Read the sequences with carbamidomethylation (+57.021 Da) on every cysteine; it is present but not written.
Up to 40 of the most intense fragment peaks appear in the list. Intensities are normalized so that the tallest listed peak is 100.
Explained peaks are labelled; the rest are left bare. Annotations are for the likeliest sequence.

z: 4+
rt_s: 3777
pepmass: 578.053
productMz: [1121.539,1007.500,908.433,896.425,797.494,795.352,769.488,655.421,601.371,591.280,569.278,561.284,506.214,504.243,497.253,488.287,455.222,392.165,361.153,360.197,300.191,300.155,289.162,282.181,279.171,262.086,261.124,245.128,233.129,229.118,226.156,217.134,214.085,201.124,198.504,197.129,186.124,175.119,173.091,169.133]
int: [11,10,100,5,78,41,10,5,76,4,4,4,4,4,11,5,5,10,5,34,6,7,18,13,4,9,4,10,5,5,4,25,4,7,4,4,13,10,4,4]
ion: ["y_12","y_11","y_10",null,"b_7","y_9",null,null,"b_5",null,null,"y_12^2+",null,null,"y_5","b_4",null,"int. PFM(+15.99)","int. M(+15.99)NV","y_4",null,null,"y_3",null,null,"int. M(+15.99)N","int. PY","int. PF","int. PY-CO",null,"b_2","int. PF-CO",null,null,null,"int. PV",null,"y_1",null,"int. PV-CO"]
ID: KPYVLPVPFM(+15.99)NVLN(-17.03)GGSHAGGR, 70% / something unlisted, 30%

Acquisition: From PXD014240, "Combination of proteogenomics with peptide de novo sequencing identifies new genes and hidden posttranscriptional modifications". The sample was prepared from Sordaria macrospora. Enzyme used for proteolysis: trypsin.